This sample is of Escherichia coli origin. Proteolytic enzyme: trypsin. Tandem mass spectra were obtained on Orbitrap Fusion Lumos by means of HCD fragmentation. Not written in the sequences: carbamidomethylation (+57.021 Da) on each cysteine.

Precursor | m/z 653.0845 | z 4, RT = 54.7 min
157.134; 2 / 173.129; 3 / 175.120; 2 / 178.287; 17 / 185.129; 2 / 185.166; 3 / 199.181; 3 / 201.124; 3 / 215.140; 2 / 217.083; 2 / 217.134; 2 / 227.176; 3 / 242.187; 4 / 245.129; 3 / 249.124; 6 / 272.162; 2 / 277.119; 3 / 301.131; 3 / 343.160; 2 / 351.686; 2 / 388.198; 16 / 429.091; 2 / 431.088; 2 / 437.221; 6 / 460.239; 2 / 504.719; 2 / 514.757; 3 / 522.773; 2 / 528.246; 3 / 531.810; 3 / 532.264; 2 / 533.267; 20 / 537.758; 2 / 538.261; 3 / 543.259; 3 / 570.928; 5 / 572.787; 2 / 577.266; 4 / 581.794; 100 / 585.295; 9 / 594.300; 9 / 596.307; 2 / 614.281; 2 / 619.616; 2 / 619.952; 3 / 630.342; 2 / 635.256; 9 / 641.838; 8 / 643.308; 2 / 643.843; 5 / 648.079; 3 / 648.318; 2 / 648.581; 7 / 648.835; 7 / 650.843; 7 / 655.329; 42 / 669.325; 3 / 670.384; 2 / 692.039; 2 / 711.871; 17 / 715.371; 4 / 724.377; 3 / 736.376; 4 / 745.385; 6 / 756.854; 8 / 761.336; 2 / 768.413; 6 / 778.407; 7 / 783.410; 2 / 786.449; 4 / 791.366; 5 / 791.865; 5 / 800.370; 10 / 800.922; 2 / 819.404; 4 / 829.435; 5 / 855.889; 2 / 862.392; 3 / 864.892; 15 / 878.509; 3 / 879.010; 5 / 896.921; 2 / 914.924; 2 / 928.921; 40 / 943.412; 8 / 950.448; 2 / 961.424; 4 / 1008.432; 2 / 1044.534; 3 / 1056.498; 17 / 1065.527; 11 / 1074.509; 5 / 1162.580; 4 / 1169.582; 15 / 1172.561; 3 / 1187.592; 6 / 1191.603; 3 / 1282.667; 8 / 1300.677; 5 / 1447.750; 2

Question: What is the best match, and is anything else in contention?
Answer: EFVCRPGDILLFPPGEIHHYGR
Chance of being right: 0.99

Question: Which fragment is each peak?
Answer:
y1: 175.120
int IL-CO: 199.181
int FP-CO: 217.134
int IL: 227.176
int FP: 245.129
a2: 249.124
b2: 277.119
int HY: 301.131
y10+++: 388.198
y11+++: 437.221
y4: 532.264
y9++: 533.267
b9++: 537.758
b9++ 13C: 538.261
y10-H2O++: 572.787
y10++: 581.794
b10-H2O++: 585.295
b10++: 594.300
b11-H2O++: 641.838
precursor-H2O++++: 648.581
precursor-NH3++++: 648.835
b11++: 650.843
y11++: 655.329
y5: 669.325
y18+++: 692.039
y12++: 711.871
b12-H2O++: 715.371
b12++: 724.377
y19+++: 745.385
y13++: 768.413
y20+++: 778.407
b8-H2O: 943.412
b8: 961.424
b9-H2O: 1056.498
y9: 1065.527
b9: 1074.509
y10: 1162.580
b10-H2O: 1169.582
b10: 1187.592
b11-H2O: 1282.667
b11: 1300.677
b12: 1447.750